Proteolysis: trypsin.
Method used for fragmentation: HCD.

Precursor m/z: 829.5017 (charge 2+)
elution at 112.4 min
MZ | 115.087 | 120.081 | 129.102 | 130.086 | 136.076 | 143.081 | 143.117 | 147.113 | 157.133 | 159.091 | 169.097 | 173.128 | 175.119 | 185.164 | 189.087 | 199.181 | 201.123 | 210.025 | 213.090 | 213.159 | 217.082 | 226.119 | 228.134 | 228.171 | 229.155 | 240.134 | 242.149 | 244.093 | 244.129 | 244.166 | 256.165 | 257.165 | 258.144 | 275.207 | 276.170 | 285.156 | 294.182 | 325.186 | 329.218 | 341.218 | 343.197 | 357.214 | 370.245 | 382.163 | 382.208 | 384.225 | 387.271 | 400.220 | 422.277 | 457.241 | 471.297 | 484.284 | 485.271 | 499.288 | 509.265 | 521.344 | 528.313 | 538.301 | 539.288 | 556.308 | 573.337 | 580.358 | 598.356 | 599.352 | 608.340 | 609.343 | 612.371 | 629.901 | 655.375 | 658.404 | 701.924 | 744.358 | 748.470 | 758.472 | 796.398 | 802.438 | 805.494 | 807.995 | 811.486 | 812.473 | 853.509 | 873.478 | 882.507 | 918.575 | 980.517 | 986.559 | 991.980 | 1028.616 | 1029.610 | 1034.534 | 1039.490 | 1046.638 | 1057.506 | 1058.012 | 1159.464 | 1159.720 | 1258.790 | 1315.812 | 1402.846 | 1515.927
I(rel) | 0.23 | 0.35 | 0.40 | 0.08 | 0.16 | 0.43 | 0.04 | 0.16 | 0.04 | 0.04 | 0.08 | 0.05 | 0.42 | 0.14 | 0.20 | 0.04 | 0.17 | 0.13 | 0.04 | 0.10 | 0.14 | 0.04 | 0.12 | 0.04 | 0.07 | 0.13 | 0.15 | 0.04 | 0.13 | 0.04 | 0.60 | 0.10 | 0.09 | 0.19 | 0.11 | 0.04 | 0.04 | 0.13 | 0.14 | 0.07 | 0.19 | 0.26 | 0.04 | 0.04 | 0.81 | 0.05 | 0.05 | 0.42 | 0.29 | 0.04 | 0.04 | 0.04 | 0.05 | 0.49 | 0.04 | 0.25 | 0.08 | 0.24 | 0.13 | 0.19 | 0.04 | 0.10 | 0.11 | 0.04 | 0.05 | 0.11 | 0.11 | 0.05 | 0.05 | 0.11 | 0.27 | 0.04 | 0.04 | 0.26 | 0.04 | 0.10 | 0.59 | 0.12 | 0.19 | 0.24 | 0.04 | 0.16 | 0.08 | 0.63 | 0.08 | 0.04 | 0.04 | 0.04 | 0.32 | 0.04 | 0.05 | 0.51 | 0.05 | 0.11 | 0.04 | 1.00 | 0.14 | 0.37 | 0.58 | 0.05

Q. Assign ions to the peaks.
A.
| m/z | ion |
|---|---|
| 1159.720 | y10 |
| 382.208 | b4-H2O |
| 918.575 | y8 |
| 256.165 | b2 |
| 805.494 | y7 |
| 1402.846 | y13 |
| 1046.638 | y9 |
| 499.288 | b5 |
| 143.081 | b1 |
| 400.220 | b4 |
| 129.102 | y1-H2O |
| 1315.812 | y12 |
| 120.081 | imm. F |
| 1029.610 | y9-NH3 |
| 422.277 | y3 |
| 701.924 | y13++ |
| 357.214 | int ISGV |
| 758.472 | y14++ |
| 521.344 | y4 |
| 115.087 | a1 |
| 343.197 | b3 |
| 275.207 | y2 |
| 201.123 | int IS |
| 147.113 | y1 |
| 242.149 | int LQ |
| 185.164 | int VL-CO |
| 1258.790 | y11 |
| 244.129 | int SGV |
| 240.134 | int ISG-H2O |
| 325.186 | b3-H2O |
| 228.134 | int NI |
| 658.404 | y12++ |
| 276.170 | int FK |
| 612.371 | b6 |
| 580.358 | y10++ |
| 213.159 | int VL |
| 258.144 | int ISG |
| 130.086 | y1-NH3 |
| 341.218 | int VLQ |
| 173.128 | int IS-CO |
| 1515.927 | y14 |
| 384.225 | int GNIV |
| 629.901 | y11++ |
| 748.470 | y6 |
| 853.509 | b8 |
| 226.119 | int SGV-H2O |
| 285.156 | int LGN |
| 228.171 | a2 |

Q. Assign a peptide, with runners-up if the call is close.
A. {"(carb)-VISGVLQLGNIVFKK": "firm, 99%"}

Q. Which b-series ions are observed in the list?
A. b1, b2, b3, b4, b5, b6 and b8.